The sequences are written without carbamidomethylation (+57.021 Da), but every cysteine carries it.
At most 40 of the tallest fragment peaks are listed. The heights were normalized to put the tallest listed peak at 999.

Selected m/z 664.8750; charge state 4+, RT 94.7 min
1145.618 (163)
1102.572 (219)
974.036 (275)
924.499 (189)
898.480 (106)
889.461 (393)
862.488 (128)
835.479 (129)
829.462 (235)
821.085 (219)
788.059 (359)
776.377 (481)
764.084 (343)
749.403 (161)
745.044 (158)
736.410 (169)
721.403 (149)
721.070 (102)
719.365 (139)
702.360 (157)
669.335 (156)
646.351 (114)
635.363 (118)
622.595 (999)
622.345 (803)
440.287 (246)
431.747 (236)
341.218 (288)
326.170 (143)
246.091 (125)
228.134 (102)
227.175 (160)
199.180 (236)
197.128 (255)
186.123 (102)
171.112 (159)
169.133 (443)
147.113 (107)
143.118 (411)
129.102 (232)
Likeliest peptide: AVPVETIVETSRIPESIVTFRQGK
Probability correct: 0.90
PTMs: none | Chemical formula: C118H198N32O37 | Theoretical neutral mass: 2655.4596 Da | Mass error: +4.3 ppm | Bond coverage: 10 of 23 | Source protein: OmpA family protein (DWX27_07550, A0A3E4KW00) | Species: Bacteroides intestinalis | Residues the ladder does not order: P3-V4, T6-I7, E9-I17, F20-G23
Annotated peaks: 129.102 -> y1-H2O, 143.118 -> a2, 147.113 -> y1, 171.112 -> b2, 186.123 -> y2-H2O, 326.170 -> internal-PVE, 622.345 -> y11-H2O(2+), 635.363 -> y5, 721.070 -> y19(3+), 721.403 -> y19(3+) isotope, 736.410 -> y6, 764.084 -> y20(3+), 829.462 -> y22(3+), 835.479 -> y7, 862.488 -> y23(3+), 924.499 -> y16(2+), 974.036 -> y17(2+), 1145.618 -> y20(2+)
Another precursor seems to contribute: IINVLGSDGKLAE (2+, m/z 664.87): 227.175 -> b2, 341.218 -> b3, 440.287 -> b4, 776.377 -> y8, 889.461 -> y9, 1102.572 -> y11

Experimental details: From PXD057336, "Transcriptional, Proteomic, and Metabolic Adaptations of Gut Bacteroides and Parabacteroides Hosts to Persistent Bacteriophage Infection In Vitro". The digestion used trypsin. Instrument used: Orbitrap Exploris 480. Fragmentation used: HCD.